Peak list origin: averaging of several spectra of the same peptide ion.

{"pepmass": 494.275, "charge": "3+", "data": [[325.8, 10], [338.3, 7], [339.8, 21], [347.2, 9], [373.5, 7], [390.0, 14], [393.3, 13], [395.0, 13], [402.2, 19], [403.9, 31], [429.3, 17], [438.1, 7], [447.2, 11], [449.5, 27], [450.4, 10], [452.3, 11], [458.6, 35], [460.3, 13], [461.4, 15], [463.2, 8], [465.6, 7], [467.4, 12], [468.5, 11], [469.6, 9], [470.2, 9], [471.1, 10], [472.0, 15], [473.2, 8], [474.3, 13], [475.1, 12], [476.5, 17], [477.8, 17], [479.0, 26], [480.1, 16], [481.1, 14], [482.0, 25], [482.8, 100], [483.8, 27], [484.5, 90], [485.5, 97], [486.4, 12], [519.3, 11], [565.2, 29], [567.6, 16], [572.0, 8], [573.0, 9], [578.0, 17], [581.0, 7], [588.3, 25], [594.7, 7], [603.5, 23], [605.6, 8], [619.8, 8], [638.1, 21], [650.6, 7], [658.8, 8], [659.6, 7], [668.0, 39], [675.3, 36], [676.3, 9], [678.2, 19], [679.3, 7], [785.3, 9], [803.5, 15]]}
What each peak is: y3 +AEK (347.2), y4 +L (460.3), y5 +Q (588.3), y6 +S (675.3), y6^2 (338.3), y7 +Q (803.5), y7^2 (402.2), y8^2 +L (458.6), b4 (452.3), b5 +L (565.2), b6 +L (678.2), b6^2 (339.8), b7^2 +Q (403.9), b8^2 +S (447.2), b11^2 +QLA (603.5), b12^2 +E (668.0), y11-18^2 (619.8), b12-18^2 (658.8), y6 13C (676.3), b6 13C (679.3)
What it could be:
1. SHQVLLQSQLAEK (99%)
Elemental formula: C64H109N19O21 | Calculated mass: 1479.8045 Da | Bond coverage: 9 of 12 | From protein: General vesicular transport factor p115 (Uso1, P41542) | Protein positions: 744-756 | Organism: Rattus norvegicus | Order taken from the database: S1-V4

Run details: Taxonomy: Rattus norvegicus. The experiment used CID for fragmentation. Fragment tolerance: 0.5 m/z.